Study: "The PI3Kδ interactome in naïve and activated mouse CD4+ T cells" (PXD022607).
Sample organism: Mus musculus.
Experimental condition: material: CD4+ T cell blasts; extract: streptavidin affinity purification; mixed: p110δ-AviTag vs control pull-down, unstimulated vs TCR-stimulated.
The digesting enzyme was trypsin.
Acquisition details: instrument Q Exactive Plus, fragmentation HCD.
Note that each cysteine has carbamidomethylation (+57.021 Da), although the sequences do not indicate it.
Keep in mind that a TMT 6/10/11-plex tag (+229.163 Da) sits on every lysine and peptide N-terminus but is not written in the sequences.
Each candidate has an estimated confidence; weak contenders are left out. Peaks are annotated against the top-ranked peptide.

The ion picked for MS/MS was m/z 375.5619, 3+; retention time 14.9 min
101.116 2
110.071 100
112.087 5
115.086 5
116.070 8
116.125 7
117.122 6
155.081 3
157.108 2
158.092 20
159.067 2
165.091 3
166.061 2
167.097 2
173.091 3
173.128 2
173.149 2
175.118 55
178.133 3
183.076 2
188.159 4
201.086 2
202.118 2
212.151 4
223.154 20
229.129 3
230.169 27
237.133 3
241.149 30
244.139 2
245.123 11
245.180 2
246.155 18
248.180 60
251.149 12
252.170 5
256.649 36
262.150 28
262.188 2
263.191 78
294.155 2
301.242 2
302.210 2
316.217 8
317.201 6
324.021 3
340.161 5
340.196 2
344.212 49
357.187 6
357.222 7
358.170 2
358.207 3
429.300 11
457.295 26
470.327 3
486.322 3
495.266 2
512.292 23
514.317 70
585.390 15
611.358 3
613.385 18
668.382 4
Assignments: y1 +R = 175.118; y2 +S = 262.150; y4 +HI = 512.292; y4++ = 256.649; y5 +V = 611.358; y6 +G = 668.382; b1 +N = 344.212; b2 +L = 457.295; b3 +G = 514.317; b4 +V = 613.385; y1-H2O = 157.108; y1-NH3 = 158.092; y2-H2O = 244.139; y2-NH3 = 245.123; y3-H2O = 357.222; y3-NH3 = 358.207; y4-NH3 = 495.266; a1 = 316.217; a2 = 429.300; a3 = 486.322; a4 = 585.390; HI-CO internal = 223.154; VH internal = 237.133; HI internal = 251.149; GVH internal = 294.155; H immonium = 110.071; R-NH3 immonium = 112.087; whole tag = 230.169
Peptide: NLGVHISR (very high, 99%)
Molecular formula: C46[13C]4H86N15[15N]O13
Precursor error: -2.3 ppm
Backbone bonds with an ion: 6 of 7
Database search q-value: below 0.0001